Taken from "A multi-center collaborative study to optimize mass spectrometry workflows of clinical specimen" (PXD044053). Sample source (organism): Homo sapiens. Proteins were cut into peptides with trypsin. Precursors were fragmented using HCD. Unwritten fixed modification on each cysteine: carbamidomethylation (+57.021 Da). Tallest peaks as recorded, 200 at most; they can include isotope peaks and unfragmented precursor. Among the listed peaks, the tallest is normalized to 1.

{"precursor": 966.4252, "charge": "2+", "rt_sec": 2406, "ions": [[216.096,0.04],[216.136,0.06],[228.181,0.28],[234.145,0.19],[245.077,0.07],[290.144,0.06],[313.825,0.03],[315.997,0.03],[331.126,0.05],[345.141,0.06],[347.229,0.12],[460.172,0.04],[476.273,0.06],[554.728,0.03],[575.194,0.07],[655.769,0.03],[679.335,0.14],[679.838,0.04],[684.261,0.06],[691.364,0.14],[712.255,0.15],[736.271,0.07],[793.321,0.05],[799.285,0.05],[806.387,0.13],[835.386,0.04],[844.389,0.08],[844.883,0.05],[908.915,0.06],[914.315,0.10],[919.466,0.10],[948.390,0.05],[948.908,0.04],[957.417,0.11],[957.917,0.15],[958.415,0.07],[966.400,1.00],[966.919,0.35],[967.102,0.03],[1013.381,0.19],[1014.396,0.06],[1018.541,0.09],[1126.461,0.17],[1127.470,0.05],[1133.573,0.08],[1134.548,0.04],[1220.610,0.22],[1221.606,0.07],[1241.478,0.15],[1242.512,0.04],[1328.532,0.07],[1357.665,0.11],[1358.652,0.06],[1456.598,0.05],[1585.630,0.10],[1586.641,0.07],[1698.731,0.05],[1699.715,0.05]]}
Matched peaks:
1220.610,y11
234.145,y2
1013.381,b9
1126.461,b10
712.255,b6
1241.478,b11
957.917,precursor-NH3 2+
691.364,y6
679.335,y12 2+
806.387,y7
347.229,y3
957.417,precursor-H2O 2+
1357.665,y12
1585.630,b14
919.466,y8
914.315,b8
1018.541,y9
844.389,y15 2+
1133.573,y10
245.077,b2
1221.606,y11 13C
575.194,b5
1328.532,b12
958.415,precursor-NH3 2+ 13C
1586.641,b14 13C
908.915,y16 2+
476.273,y4
684.261,a6
345.141,int SQE
216.136,y2-H2O
1127.470,b10 13C
1698.731,b15
331.126,int ESN
799.285,b7
844.883,y15 2+ 13C
793.321,b14 2+
1456.598,b13
679.838,y12 2+ 13C
835.386,y15-H2O 2+
655.769,b12-H2O 2+
554.728,b10-H2O 2+
Suggested sequence: DESNEHSDVIDSQELSK
Conf.: firm
Next best: none close
PTMs: none; Elemental formula: C77H122N22O36; Calculated monoisotopic mass: 1930.8392 Da; Precursor error: -1.7 ppm; Matched intensity: 62%; Bond coverage: 13 of 16; Protein match: Osteopontin (SPP1, P10451); Species: Homo sapiens; Residues whose order the peaks leave open: S3-E5, S16-K17